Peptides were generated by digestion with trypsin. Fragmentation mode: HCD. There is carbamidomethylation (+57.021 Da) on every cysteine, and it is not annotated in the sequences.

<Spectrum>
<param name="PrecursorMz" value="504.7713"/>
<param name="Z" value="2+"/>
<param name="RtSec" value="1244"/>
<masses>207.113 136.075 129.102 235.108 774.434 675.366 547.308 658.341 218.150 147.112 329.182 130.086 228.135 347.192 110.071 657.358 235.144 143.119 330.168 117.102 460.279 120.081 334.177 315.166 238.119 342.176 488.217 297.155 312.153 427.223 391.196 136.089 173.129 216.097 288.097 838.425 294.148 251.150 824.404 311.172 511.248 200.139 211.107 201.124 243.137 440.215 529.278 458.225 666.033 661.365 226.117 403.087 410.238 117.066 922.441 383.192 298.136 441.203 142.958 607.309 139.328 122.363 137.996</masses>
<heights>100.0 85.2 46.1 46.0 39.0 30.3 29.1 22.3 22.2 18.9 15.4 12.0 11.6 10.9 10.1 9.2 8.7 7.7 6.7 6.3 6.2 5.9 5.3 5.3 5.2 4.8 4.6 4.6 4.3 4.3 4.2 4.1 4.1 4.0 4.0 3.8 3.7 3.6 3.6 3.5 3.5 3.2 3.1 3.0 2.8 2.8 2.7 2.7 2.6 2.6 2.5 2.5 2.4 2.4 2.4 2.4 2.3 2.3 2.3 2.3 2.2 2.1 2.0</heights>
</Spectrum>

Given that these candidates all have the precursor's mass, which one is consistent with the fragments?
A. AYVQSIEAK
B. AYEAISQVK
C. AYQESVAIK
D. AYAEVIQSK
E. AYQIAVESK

A; AYVQSIEAK.

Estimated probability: 0.99
Fragment annotation: 129.102 is y1-H2O, 130.086 is y1-NH3, 136.075 is imm. Y, 147.112 is y1, 200.139 is y2-H2O, 201.124 is y2-NH3, 207.113 is a2, 216.097 is int. QS, 218.150 is y2, 228.135 is int. VQ, 235.108 is b2, 297.155 is int. VQS-H2O, 315.166 is int. VQS, 329.182 is y3-H2O, 330.168 is y3-NH3, 334.177 is b3, 347.192 is y3, 391.196 is int. YVQ, 458.225 is int. QSIE, 460.279 is y4, 547.308 is y5, 657.358 is y6-H2O, 658.341 is y6-NH3, 675.366 is y6, 774.434 is y7